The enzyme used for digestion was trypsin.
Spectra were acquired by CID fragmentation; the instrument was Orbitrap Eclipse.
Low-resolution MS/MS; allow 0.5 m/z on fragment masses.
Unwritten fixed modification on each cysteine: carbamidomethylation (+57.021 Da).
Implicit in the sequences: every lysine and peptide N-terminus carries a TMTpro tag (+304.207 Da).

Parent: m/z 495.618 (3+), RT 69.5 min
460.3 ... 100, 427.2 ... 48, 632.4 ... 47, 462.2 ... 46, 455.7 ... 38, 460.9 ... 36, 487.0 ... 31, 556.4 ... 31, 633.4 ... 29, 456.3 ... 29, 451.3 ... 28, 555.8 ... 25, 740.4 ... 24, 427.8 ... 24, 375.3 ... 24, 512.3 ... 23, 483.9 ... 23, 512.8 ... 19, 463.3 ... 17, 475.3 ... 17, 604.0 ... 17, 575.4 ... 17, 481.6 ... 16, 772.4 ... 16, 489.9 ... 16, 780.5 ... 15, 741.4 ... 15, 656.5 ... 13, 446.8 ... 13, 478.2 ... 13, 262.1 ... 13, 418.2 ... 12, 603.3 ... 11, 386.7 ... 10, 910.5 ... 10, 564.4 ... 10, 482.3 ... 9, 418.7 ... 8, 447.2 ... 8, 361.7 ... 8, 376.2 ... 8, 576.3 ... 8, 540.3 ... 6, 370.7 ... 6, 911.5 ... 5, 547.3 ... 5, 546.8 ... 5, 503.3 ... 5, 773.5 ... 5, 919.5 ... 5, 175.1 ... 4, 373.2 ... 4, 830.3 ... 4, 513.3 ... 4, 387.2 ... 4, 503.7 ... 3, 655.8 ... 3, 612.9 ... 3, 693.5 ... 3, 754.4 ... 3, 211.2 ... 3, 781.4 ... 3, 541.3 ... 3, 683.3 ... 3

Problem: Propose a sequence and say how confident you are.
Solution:
* YGGTGLGLSISR 99%

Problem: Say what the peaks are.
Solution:
| m/z | ion |
|---|---|
| 175.1 | y1 |
| 262.1 | y2 |
| 373.2 | y7(2+) |
| 375.3 | y3 |
| 376.2 | y3 isotope |
| 418.2 | b6-H2O(2+) |
| 427.2 | b6(2+) |
| 446.8 | b7-H2O(2+) |
| 455.7 | b7(2+) |
| 462.2 | y4 |
| 463.3 | y4 isotope |
| 489.9 | precursor-H2O(3+) |
| 503.3 | b8-H2O(2+) |
| 512.3 | b8(2+) |
| 546.8 | b9-H2O(2+) |
| 555.8 | b9(2+) |
| 564.4 | b3-H2O |
| 575.4 | y5 |
| 576.3 | y5 isotope |
| 603.3 | b10-H2O(2+) |
| 632.4 | y6 |
| 655.8 | b11(2+) |
| 683.3 | b4 |
| 740.4 | b5 |
| 741.4 | b5 isotope |
| 910.5 | b7 |
| 911.5 | b7 isotope |

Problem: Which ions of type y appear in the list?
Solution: y1, y2, y3, y4, y5, y6 and y7.

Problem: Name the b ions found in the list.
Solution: b4, b5, b6, b7, b8, b9 and b11.

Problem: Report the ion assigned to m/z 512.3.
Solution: m/z 512.3 is labelled b8(2+), which refers to the first 8 residues (YGGTGLGL), charge 2+.